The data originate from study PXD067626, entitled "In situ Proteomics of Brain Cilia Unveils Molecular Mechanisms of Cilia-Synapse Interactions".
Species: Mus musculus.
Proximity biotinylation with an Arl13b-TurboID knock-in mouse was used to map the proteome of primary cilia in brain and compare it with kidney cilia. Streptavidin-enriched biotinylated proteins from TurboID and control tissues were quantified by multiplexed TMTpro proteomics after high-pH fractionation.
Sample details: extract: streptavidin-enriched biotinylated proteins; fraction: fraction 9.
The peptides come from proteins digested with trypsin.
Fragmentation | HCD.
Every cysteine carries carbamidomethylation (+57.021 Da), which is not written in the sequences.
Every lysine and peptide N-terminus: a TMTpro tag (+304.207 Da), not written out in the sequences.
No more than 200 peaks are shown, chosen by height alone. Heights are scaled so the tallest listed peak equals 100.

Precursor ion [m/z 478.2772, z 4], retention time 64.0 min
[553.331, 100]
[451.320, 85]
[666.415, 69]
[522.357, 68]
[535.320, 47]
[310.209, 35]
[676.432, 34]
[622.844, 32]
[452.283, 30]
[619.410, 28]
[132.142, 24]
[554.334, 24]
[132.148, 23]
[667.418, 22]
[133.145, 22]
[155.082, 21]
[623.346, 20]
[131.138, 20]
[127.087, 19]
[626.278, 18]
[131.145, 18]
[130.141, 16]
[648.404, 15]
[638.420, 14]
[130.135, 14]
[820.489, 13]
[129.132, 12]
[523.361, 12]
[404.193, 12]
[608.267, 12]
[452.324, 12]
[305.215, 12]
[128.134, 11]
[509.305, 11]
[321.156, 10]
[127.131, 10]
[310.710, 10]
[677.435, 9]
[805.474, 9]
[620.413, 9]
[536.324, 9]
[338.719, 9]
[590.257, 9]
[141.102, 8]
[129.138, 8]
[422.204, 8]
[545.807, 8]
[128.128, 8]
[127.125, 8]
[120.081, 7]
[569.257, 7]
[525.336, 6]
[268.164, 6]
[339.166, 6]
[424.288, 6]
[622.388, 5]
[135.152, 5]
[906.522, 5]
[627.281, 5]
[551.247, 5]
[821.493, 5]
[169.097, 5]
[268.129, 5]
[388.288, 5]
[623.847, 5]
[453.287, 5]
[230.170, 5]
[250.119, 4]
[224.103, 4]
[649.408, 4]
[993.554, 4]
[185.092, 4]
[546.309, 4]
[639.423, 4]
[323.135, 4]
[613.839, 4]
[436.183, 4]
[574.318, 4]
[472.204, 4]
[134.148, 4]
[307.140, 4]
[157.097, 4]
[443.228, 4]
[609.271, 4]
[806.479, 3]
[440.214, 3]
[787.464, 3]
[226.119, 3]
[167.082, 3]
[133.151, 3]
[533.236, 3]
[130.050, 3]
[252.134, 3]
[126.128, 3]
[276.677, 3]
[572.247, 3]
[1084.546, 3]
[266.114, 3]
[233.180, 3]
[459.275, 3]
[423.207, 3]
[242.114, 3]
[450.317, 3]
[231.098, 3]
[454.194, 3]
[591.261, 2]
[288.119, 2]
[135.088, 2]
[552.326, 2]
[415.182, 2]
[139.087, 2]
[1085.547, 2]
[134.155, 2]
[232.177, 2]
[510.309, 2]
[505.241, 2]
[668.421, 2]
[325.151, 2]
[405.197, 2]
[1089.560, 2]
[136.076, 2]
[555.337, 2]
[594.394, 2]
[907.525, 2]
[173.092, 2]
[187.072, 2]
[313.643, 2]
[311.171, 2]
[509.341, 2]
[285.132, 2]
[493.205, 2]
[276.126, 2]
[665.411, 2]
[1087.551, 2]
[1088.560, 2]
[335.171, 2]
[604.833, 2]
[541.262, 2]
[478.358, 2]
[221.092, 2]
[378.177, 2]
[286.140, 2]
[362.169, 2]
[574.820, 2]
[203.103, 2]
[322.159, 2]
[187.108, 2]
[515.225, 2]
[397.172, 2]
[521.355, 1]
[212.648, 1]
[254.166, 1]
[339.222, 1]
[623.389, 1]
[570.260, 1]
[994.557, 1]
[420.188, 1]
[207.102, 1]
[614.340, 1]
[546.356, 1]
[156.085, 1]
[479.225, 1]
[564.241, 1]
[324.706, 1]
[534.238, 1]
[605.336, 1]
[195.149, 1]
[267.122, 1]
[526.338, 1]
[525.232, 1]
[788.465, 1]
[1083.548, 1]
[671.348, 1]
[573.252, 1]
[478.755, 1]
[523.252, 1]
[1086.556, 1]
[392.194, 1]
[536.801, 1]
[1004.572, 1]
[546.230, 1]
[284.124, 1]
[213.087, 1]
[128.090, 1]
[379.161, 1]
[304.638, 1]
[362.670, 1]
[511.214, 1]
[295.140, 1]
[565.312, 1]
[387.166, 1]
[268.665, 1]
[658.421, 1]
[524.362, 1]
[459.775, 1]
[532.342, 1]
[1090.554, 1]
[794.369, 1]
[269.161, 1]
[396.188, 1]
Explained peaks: 120.08 (Imm-F) | 126.13 (reporter) | 127.09 (internal PG-CO) | 127.13 (reporter) | 127.13 (reporter) | 128.09 (internal PG-CO iso1) | 128.13 (reporter) | 128.13 (reporter) | 129.13 (reporter) | 129.14 (reporter) | 130.14 (reporter) | 130.14 (reporter) | 131.14 (reporter) | 131.15 (reporter) | 132.14 (reporter) | 132.15 (reporter) | 133.15 (reporter) | 133.15 (reporter) | 134.15 (reporter) | 134.16 (reporter) | 135.15 (reporter) | 141.10 (internal PA-CO) | 155.08 (internal PG) | 156.09 (internal PG iso1) | 157.10 (internal PS-CO) | 167.08 (internal PS-H2O) | 169.10 (internal PA) | 185.09 (internal PS) | 187.07 (internal EG) | 203.10 (internal TE-CO) | 213.09 (internal TE-H2O) | 224.10 (internal GPS-H2O) | 226.12 (internal GPA) | 231.10 (internal TE) | 242.11 (internal GPS) | 252.13 (internal PGP) | 266.11 (internal EGP-H2O) | 268.13 (internal PST-H2O) | 268.16 (internal LPG) | 284.12 (internal EGP) | 286.14 (internal PST) | 288.12 (internal TEG) | 305.22 (cleaved tag) | 310.21 (y3++) | 310.71 (y3++ iso1) | 338.72 (y4++) | 339.17 (internal PGPS) | 339.22 (y4++ iso1) | 415.18 (internal PSTE) | 424.29 (a1) | 440.21 (internal PGPST) | 451.32 (y1) | 452.28 (b1) | 452.32 (y1 iso1) | 453.29 (b1 iso1) | 472.20 (internal PSTEG) | 522.36 (y2) | 523.36 (y2 iso1) | 524.36 (y2 iso2) | 525.34 (a2) | 526.34 (a2 iso1) | 535.32 (b2-H2O) | 536.32 (b2-H2O iso1) | 536.80 (y8-H2O++) | 545.81 (y8++) | 546.31 (y8++ iso1) | 553.33 (b2) | 554.33 (b2 iso1) | 555.34 (b2 iso2) | 565.31 (y9-H2O++) | 569.26 (internal PGPSTE) | 570.26 (internal PGPSTE iso1) | 574.32 (y9++) | 574.82 (y9++ iso1) | 613.84 (y10-H2O++) | 614.34 (y10-H2O++ iso1) | 619.41 (y3) | 620.41 (y3 iso1) | 622.84 (y10++) | 623.35 (y10++ iso1) | 623.85 (y10++ iso2) | 638.42 (a3) | 639.42 (a3 iso1) | 648.40 (b3-H2O) | 649.41 (b3-H2O iso1) | 658.42 (y4-H2O) | 666.42 (b3) | 667.42 (b3 iso1) | 668.42 (b3 iso2) | 676.43 (y4) | 677.44 (y4 iso1) | 787.46 (y5-H2O) | 788.47 (y5-H2O iso1) | 805.47 (y5) | 806.48 (y5 iso1) | 820.49 (b5) | 821.49 (b5 iso1) | 906.52 (y6) | 907.53 (y6 iso1) | 993.55 (y7) | 994.56 (y7 iso1) | 1004.57 (b7)
Candidates, best first:
1. FTLPGPSTEGPAK (high)
Modified residues: only the fixed ones; Elemental formula: C75[13C]14H142N16[15N]4O25; Theoretical neutral mass: 1909.0806 Da; Mass error: -0.5 ppm; Bonds covered: 12 of 12; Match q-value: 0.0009; Source protein: Protein rogdi homolog (Rogdi, Q3TDK6); Position in protein: 45-57; Neutral mass: 1909.080 Da